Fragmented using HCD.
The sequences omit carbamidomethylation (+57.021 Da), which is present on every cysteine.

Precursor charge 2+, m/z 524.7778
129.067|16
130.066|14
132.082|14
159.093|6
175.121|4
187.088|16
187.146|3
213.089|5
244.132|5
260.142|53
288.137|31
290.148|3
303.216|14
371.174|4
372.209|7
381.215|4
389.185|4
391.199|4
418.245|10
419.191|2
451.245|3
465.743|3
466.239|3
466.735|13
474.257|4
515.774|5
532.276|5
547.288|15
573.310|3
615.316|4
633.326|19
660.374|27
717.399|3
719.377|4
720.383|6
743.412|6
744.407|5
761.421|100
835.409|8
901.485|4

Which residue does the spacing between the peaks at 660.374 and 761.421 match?
Spacing 101.047 -> threonine (T), residue mass 101.048.

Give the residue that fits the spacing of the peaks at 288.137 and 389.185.
Gap 101.048: threonine (T), residue mass 101.048.

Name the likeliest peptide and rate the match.
TWTLEDRK
Conf.: high, 99%

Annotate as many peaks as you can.
761.42 (y6); 260.14 (a2); 288.14 (b2); 660.37 (y5); 547.29 (y4); 303.22 (y2); 418.25 (y3); 372.21 (y6-H2O^2); 159.09 (imm W); 743.41 (y6-H2O); 515.77 (parent-H2O^2); 474.26 (y7^2); 389.19 (b3); 371.17 (b3-H2O); 381.22 (y6^2); 465.74 (y7-NH3^2)

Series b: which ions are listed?
b2 and b3.

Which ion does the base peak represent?
Ion: y6. m/z: 761.421. Corresponds to the last 6 residues (TLEDRK), charge 1+.